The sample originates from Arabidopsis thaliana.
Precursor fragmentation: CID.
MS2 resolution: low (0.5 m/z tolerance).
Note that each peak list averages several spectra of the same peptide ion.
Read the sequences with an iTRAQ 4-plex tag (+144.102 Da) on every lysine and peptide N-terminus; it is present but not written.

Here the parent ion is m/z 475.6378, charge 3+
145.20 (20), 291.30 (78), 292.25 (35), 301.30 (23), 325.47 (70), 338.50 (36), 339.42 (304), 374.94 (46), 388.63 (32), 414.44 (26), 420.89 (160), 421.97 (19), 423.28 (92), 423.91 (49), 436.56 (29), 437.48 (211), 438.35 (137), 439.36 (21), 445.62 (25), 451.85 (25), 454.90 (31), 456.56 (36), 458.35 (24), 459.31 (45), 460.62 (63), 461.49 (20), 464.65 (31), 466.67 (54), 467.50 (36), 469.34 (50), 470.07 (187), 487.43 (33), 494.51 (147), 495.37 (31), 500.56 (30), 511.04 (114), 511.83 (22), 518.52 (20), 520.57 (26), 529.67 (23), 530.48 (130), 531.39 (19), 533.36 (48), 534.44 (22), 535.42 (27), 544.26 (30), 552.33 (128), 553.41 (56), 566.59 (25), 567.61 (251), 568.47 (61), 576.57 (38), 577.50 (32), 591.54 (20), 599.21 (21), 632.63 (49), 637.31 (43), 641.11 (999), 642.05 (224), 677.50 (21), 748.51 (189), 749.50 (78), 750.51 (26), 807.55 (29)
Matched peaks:
m/z 291.30: y1 +K
m/z 552.33: y3 +NF
m/z 748.51: y5 +PV
m/z 374.94: y5++
m/z 511.04: y6++ +K
m/z 567.61: y7++ +L
m/z 677.50: b3 +FLK
m/z 339.42: b3++
m/z 437.48: b5++ +PV
m/z 494.51: b6++ +N
m/z 470.07: parent-H2O+++
m/z 553.41: y3 isotope
m/z 749.50: y5 isotope
Plausible peptides:
#1 FLKPVNFK (very high)
Modified residues: only the fixed ones; Explained intensity: 36%; Order not shown by the fragments: P4-V5